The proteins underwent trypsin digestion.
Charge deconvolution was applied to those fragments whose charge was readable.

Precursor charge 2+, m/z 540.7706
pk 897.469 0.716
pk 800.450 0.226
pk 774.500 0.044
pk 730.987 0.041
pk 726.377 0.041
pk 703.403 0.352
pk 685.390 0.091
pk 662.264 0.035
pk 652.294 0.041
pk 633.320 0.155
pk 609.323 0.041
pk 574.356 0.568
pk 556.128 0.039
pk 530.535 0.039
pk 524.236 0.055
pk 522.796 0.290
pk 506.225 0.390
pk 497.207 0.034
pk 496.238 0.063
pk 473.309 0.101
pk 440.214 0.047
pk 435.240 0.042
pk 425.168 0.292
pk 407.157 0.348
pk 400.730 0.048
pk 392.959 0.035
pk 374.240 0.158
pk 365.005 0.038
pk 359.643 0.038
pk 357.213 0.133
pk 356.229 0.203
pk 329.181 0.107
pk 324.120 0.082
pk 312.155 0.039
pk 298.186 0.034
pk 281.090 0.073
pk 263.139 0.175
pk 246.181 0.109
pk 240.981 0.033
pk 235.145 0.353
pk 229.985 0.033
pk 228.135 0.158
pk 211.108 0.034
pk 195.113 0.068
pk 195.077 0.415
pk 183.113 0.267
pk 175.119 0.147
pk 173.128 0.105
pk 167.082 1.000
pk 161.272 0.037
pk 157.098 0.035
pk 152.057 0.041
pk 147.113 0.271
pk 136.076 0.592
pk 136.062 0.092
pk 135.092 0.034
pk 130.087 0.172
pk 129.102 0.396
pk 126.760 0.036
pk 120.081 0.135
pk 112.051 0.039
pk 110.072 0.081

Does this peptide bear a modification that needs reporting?
Yes. Mods: phosphorylation on S2.

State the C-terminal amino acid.
Residue: lysine (K).

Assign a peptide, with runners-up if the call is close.
IS(+79.97)PETVQVK [secure, 99%]

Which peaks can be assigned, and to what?
129.102: y1-H2O
130.087: y1-NH3
147.113: y1
183.113: b2-H3PO4
246.181: y2
281.090: b2
329.181: internal-TVQ
356.229: y3-H2O
357.213: y3-NH3
374.240: y3
400.730: y7(2+)
435.240: y8-H3PO4(2+)
473.309: y4
574.356: y5
609.323: b6-H3PO4
685.390: y6-H2O
703.403: y6
800.450: y7

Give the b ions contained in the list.
b2.

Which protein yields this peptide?
Uncharacterized protein (A0A913YBI3), residues 818 to 826.